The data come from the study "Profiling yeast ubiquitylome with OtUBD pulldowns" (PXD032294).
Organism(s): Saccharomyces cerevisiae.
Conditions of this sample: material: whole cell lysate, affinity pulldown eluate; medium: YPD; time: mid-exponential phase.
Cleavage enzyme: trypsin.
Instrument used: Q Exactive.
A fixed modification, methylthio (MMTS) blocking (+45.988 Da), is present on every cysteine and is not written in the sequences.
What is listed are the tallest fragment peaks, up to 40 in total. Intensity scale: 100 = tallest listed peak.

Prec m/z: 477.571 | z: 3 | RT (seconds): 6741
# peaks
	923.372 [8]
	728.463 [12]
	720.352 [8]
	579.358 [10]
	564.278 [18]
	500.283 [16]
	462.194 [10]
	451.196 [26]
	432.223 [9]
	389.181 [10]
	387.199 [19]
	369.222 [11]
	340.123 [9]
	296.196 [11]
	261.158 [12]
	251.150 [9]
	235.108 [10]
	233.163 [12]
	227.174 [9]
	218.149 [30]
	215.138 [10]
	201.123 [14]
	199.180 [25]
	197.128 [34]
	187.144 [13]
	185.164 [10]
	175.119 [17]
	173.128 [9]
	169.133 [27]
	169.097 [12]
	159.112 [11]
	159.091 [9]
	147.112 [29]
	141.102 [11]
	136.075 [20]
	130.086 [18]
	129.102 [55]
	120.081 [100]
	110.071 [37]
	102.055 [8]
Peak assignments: 102.055 (imm E), 120.081 (imm F), 175.119 (y1), 387.199 (b3-H2O), 451.196 (y3), 500.283 (b4-H2O), 564.278 (y4), 720.352 (b6)
Peptide call: FKEISDFLM[Oxidation]ER [0.90]
Modified residues: oxidation on M9 | Calculated mass: 1429.6912 Da | Bond coverage: 4 of 10 | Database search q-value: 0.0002 | Stretches of unproven order: F1-D6, M9-E10